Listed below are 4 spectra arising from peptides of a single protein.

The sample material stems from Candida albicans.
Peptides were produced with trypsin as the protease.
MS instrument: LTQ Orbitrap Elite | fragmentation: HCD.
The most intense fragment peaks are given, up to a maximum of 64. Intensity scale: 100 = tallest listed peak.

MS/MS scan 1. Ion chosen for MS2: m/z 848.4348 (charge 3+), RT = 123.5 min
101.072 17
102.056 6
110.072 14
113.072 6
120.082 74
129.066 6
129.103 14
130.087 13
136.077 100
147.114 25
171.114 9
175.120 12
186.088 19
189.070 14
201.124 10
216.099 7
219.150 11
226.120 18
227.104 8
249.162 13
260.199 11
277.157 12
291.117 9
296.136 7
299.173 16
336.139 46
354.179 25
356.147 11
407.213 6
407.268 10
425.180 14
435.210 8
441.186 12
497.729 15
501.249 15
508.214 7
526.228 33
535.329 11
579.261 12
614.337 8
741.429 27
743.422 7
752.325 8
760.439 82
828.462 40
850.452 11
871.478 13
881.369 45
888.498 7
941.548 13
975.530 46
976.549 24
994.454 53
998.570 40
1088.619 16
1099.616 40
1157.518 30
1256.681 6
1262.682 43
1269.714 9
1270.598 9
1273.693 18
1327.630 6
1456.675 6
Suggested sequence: ASHETPEEIYLGQLSQPQQFLK
How sure: firm
Annotation:
mz,ion
101.072,imm. Q
102.056,imm. E
110.072,imm. H
120.082,imm. F
129.103,y1-H2O
130.087,y1-NH3
136.077,imm. Y
147.114,y1
171.114,LG internal
186.088,GQ internal
201.124,LS internal
216.099,SQ internal
226.120,QP internal
227.104,PE internal
249.162,IY-CO internal
260.199,y2
277.157,IY internal
296.136,b3
299.173,LGQ internal
354.179,QPQ internal
356.147,PEE internal
407.268,y3
425.180,b4
441.186,b8^2
497.729,b9^2
501.249,PQQF internal
508.214,b5-H2O
526.228,b5
535.329,y4
579.261,b10^2
614.337,PQQFL internal
752.325,b7
760.439,y6
871.478,y7-NH3
881.369,b8
888.498,y7
975.530,y8
994.454,b9
1088.619,y9
1157.518,b10
1256.681,y11-NH3
1270.598,b11
1273.693,y11
1327.630,b12

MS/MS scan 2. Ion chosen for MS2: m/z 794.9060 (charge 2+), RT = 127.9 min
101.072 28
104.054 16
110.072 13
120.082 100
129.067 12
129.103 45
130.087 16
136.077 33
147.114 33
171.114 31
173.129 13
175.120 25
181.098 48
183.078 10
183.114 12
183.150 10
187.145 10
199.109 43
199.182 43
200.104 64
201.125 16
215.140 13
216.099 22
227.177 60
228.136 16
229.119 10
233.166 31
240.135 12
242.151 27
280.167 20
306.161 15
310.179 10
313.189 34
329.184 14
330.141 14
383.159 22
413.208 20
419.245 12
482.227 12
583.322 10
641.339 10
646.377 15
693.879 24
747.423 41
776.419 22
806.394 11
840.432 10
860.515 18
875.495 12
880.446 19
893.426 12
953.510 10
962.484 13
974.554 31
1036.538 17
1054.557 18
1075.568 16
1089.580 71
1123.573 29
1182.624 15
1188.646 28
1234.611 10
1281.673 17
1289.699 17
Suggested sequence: SDPTVDNLTNLIMR
How sure: firm
Annotation:
mz,ion
104.054,imm. M
175.120,y1
306.161,y2
329.184,NLT internal
383.159,b4-H2O
413.208,DPTV internal
419.245,y3
482.227,b5-H2O
646.377,y5
693.879,y12^2
747.423,y6
860.515,y7
974.554,y8
1089.580,y9
1188.646,y10
1289.699,y11

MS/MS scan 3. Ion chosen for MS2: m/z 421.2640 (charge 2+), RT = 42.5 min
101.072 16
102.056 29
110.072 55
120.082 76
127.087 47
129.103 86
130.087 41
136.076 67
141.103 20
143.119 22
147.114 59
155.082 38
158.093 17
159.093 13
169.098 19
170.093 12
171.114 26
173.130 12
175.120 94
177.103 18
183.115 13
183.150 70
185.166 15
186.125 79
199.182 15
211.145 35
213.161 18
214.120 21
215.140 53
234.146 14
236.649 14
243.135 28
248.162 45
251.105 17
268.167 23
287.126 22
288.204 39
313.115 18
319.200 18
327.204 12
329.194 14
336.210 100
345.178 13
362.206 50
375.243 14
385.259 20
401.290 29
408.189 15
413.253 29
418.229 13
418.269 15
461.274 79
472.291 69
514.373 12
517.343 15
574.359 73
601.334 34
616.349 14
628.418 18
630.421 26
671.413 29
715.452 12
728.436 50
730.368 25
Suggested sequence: LGPLVNTK
How sure: firm
Annotation:
mz,ion
129.103,y1-H2O
130.087,y1-NH3
143.119,a2
147.114,y1
171.114,b2
248.162,y2
268.167,b3
327.204,y6-H2O^2
336.210,y6^2
345.178,y3-NH3
362.206,y3
461.274,y4
574.359,y5
671.413,y6
728.436,y7

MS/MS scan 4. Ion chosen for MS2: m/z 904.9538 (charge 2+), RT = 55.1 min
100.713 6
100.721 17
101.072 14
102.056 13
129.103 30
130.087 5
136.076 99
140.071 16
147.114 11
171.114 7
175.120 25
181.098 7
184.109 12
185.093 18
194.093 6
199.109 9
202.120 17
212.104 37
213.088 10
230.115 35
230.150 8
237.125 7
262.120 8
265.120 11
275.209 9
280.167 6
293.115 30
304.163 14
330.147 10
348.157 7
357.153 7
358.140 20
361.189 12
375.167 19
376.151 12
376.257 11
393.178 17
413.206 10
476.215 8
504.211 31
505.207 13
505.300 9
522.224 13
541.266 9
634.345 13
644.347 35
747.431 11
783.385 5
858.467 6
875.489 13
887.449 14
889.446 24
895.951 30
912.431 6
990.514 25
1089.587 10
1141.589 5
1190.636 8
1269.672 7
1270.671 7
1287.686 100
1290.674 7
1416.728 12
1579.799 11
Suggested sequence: QTYEPTVDQIEETKK
How sure: firm
Annotation:
mz,ion
101.072,a1
102.056,imm. E
129.103,y1-H2O
130.087,y1-NH3
136.076,imm. Y
147.114,y1
171.114,PT-CO internal
181.098,PT-H2O internal
199.109,PT internal
202.120,a2
212.104,b2-H2O
213.088,b2-NH3
230.115,b2
230.150,TK internal
237.125,TY-CO internal
265.120,TY internal
275.209,y2
293.115,YE internal
375.167,b3-H2O
376.151,b3-NH3
376.257,y3
393.178,b3
413.206,PTVD internal
504.211,b4-H2O
505.300,y4
522.224,b4
541.266,PTVDQ internal
634.345,y5
644.347,y11^2
747.431,y6
858.467,y7-NH3
875.489,y7
895.951,prec-H2O^2
990.514,y8
1089.587,y9
1190.636,y10
1269.672,y11-H2O
1270.671,y11-NH3
1287.686,y11
1416.728,y12
1579.799,y13

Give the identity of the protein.
Small ribosomal subunit protein uS7m (CAALFM_C505250CA, Q5AK02).

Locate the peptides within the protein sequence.
ASHETPEEIYLGQLSQPQQFLK (69-90), QTYEPTVDQIEETKK (91-105), SDPTVDNLTNLIMR (115-128), LGPLVNTK (165-172).

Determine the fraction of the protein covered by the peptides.
Residue count: 59 covered of 251 total (24%).